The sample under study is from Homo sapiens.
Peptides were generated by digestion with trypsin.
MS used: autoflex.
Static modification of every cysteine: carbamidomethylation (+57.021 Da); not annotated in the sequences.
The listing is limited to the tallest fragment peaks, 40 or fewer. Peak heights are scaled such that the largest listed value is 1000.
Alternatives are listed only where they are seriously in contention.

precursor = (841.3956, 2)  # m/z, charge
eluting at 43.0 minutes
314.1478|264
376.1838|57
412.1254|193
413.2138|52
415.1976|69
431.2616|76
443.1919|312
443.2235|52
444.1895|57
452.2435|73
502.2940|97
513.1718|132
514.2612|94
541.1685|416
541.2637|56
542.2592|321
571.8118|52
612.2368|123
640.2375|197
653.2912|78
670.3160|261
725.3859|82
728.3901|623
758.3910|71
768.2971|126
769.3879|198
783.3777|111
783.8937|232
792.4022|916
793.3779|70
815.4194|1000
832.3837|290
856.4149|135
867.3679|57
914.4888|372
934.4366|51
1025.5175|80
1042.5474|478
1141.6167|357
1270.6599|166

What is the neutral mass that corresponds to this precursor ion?
1680.777 Da, where the mass equals 2 times (m/z − 1.00728).

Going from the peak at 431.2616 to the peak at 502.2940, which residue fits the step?
The observed gap, 71.0324, agrees with the residue mass of alanine (A), 71.0371.

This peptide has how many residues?
15 residues long.

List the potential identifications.
S(ph)PFEVQVSPEAGVQK (confidence 99%)

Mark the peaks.
y4 = 431.2616, y5 +A = 502.2940, y7 +PE = 728.3901, y8 +S = 815.4194, y9 +V = 914.4888, y10 +Q = 1042.5474, y11 +V = 1141.6167, y12 +E = 1270.6599, b3 +S(ph)PF = 412.1254, b4 +E = 541.1685, b5 +V = 640.2375, b6 +Q = 768.2971, b7 +V = 867.3679, y10-NH3 = 1025.5175, b3-H3PO4 = 314.1478, b4-H3PO4 = 443.1919, b5-H3PO4 = 542.2592, b6-H3PO4 = 670.3160, b7-H3PO4 = 769.3879, b8-H3PO4 = 856.4149, a4 = 513.1718, a5 = 612.2368, prec-H3PO4²⁺ = 792.4022, prec-H2O²⁺ = 832.3837, internal FEV = 376.1838

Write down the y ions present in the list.
y4, y5, y7, y8, y9, y10, y11 and y12.